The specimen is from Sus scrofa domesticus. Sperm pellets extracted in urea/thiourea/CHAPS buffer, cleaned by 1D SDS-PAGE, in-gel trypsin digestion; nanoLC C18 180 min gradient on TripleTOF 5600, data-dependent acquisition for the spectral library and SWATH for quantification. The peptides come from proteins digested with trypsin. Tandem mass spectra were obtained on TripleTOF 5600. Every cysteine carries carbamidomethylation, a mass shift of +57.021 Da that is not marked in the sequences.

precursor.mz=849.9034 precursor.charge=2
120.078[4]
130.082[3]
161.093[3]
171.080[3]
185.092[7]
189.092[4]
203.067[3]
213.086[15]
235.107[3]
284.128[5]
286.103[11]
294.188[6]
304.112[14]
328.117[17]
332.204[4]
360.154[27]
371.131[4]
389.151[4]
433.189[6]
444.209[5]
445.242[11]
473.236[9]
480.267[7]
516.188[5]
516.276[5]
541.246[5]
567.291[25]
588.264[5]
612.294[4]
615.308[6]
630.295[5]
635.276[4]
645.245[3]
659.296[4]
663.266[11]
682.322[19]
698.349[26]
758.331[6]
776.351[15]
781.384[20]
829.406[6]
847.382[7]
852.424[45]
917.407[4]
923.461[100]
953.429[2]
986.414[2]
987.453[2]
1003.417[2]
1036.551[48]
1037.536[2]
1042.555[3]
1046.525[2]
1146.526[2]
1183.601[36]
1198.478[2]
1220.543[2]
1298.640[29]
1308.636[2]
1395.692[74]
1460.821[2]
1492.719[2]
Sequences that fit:
1) TSDPDFLAAVDSWFK (99%)
Mods: none | Calculated monoisotopic mass: 1697.7937 Da | Share of listed intensity explained: 81% | Observed mass: 1697.792 Da
Ion assignments:
923.461	y8
1395.692	y12
1036.551	y9
852.424	y7
1183.601	y10
1298.640	y11
360.154	PDF internal
698.349	y12^2+
567.291	y4
781.384	y6
682.322	y5
213.086	DP internal
776.351	b7
304.112	b3
286.103	b3-H2O
663.266	b6
473.236	PDFL internal
847.382	b8
185.092	DP-CO internal
480.267	y3
615.308	PDFLAA internal
758.331	b7-H2O
516.188	b5
120.078	immonium F
645.245	b6-H2O
161.093	a2
203.067	SD internal
1492.719	y13-H2O